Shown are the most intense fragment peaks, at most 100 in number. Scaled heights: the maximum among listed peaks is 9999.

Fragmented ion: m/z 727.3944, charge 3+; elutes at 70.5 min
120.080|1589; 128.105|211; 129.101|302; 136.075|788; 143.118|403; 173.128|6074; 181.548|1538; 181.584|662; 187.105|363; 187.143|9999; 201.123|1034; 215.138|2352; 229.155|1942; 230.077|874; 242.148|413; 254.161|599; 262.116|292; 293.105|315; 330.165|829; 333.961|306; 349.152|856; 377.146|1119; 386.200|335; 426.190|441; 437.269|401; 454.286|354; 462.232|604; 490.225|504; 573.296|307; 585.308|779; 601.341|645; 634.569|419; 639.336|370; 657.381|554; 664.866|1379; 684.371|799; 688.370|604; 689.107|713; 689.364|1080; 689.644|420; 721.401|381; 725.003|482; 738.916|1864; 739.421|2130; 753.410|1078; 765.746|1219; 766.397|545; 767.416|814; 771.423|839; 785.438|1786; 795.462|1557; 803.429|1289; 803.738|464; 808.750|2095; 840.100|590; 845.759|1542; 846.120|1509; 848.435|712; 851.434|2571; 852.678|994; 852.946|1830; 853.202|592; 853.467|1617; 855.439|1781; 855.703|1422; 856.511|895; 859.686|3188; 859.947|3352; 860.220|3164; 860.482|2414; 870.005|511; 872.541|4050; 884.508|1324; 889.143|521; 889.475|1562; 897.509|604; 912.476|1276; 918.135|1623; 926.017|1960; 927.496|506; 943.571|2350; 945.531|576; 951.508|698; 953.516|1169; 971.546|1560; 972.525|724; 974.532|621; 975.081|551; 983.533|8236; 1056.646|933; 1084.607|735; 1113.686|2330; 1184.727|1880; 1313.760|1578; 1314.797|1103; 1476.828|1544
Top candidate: TLDGGFIYEAGLAPYKLRPV (confident, 99%)
Formula: C103H158N24O28
Calculated monoisotopic mass: 2179.1677 Da
Share of listed intensity explained: 41%
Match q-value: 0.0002
Precursor neutral mass: 2179.161 Da
Stretches of unproven order: T1-L2, G5-F6, P14-R18, P19-V20
Assignments: 187.143 [a2], 983.533 [b18²⁺], 872.541 [y7], 860.482 [y15-NH3²⁺], 215.138 [b2], 943.571 [y8], 1113.686 [y10], 739.421 [y13²⁺+i], 926.017 [y17²⁺], 1184.727 [y11], 738.916 [y13²⁺], 120.080 [imm F], 1313.760 [y12], 795.462 [y14²⁺], 1476.828 [y13], 377.146 [int DGGF], 1056.646 [y9], 230.077 [int DGG], 330.165 [b3], 136.075 [imm Y], 974.532 [b18-H2O²⁺], 897.509 [y16²⁺], 657.381 [y12²⁺], 721.401 [precursor-H2O³⁺]

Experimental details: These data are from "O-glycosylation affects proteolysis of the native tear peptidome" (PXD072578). The sample material stems from Homo sapiens. Sample conditions: material: tear fluid; extract: endogenous peptides (10 kDa filtrate). Protease digestion: not performed. The spectra come from Orbitrap Eclipse, and fragmentation was by HCD.